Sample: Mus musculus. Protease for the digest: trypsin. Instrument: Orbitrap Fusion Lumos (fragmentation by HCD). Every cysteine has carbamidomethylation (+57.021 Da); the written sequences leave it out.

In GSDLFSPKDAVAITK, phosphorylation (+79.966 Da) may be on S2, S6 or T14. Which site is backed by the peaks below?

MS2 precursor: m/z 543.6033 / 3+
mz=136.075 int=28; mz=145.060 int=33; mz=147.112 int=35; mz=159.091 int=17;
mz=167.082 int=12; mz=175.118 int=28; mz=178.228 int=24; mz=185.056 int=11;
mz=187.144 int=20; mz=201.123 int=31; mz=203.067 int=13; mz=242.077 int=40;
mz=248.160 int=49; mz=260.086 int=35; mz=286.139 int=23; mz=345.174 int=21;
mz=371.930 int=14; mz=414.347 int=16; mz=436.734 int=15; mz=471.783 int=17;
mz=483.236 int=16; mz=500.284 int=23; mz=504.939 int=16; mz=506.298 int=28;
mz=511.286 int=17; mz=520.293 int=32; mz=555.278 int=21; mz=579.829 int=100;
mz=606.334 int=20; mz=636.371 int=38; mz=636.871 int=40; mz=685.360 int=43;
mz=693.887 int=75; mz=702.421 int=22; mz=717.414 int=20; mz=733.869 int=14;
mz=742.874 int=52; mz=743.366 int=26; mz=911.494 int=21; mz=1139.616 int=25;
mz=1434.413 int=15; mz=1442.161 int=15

The modification must be on S6, not on S2, to fit b3 at 260.086, y12++ at 685.360 and y13++ at 742.874. The ions y2 at 248.160, y9++ at 471.783 and y7 at 717.414 fit S6 and not T14. The site turns out to be S6: GSDLFS[Phospho]PKDAVAITK.

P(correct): 99%
Assignments:
  147.11 y1
  248.16 y2
  717.41 y7
  471.78 y9++
  555.28 y10++
  685.36 y12++
  742.87 y13++
  145.06 b2
  260.09 b3
  506.30 y10-H3PO4++
  579.83 y11-H3PO4++
  636.37 y12-H3PO4++
  693.89 y13-H3PO4++
  733.87 y13-H2O++
  242.08 b3-H2O
  185.06 internal SD-H2O
  203.07 internal SD
  286.14 internal DAV
  511.29 internal PKDAV
  636.87 y12-H3PO4++ isotope